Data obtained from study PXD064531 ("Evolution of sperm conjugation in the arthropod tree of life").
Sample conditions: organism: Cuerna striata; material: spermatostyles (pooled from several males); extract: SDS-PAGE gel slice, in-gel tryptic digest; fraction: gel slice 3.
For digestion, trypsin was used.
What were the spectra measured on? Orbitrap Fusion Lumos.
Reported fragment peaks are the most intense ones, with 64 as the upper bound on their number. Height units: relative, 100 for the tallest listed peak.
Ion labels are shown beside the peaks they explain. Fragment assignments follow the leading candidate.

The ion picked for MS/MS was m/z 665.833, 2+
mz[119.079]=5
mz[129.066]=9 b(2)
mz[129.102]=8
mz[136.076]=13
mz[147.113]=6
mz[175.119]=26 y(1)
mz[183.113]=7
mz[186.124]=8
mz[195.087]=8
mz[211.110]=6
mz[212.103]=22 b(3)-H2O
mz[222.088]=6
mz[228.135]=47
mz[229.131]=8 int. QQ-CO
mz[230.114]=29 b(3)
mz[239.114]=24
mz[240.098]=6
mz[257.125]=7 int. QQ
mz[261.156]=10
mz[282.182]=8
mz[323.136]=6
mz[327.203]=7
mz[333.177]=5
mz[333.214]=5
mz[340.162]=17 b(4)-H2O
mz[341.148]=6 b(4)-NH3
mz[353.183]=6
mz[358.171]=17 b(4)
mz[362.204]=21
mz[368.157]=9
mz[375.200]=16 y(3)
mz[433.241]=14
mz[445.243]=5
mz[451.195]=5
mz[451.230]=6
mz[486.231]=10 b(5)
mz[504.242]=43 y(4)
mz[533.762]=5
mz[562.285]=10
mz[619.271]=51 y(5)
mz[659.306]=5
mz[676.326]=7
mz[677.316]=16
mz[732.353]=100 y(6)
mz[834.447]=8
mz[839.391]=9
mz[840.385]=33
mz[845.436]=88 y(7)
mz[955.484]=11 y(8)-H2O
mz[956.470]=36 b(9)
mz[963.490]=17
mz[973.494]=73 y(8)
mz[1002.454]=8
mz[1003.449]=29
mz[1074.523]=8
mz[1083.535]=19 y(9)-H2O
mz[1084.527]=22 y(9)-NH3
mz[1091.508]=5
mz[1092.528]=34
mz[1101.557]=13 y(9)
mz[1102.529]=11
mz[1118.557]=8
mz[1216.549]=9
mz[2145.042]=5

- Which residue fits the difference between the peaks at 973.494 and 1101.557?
  A gap of 128.063 fits glutamine (Q), residue mass 128.059.

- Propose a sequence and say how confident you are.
  GATQQIIDEAER (99%)
Likely interfering peptide: INVYYNEATGGK [z=2] - 147.113 [y(1)] | 228.135 [b(2)] | 261.156 [y(3)] | 327.203 [b(3)] | 362.204 [y(4)] | 433.241 [y(5)] | 562.285 [y(6)] | 676.326 [y(7)] | 839.391 [y(8)] | 1002.454 [y(9)]